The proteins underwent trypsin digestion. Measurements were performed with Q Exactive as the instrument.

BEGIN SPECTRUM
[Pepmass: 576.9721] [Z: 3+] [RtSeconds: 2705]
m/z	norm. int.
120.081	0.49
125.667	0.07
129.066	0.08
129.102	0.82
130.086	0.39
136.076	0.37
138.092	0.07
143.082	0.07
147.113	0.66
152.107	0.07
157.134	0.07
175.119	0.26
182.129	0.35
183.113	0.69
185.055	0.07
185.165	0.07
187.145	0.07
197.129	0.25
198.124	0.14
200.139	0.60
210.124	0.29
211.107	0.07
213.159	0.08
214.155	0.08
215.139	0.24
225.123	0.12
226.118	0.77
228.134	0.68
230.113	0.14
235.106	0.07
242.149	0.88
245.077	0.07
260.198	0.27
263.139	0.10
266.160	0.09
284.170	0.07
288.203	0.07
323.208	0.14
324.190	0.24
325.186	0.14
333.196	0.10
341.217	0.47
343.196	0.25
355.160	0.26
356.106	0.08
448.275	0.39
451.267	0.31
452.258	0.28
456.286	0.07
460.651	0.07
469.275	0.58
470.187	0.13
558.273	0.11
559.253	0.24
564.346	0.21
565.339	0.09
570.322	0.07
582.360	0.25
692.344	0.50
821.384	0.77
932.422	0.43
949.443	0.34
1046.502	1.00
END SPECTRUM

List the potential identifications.
QVIQLTPQEDESTLK
Confidence: 0.99

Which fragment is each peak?
y1 147.113 | y2 260.198 | y4 448.275 | y6 692.344 | y7 821.384 | y8 949.443 | y9 1046.502 | b2 228.134 | b3 341.217 | b4 469.275 | b5 582.360 | y1-H2O 129.102 | y1-NH3 130.086 | y8-NH3 932.422 | b2-H2O 210.124 | b2-NH3 211.107 | b3-H2O 323.208 | b3-NH3 324.190 | b4-H2O 451.267 | b5-H2O 564.346 | b5-NH3 565.339 | a2 200.139 | VI-CO internal 185.165 | LT-CO internal 187.145 | LT-H2O internal 197.129 | PQ-CO internal 198.124 | VI internal 213.159 | IQ-CO internal 214.155 | LT internal 215.139 | PQ internal 226.118 | IQ internal 242.149 | ED internal 245.077 | QLT-H2O internal 325.186 | QLT internal 343.196 | PQE internal 355.160 | PQED internal 470.187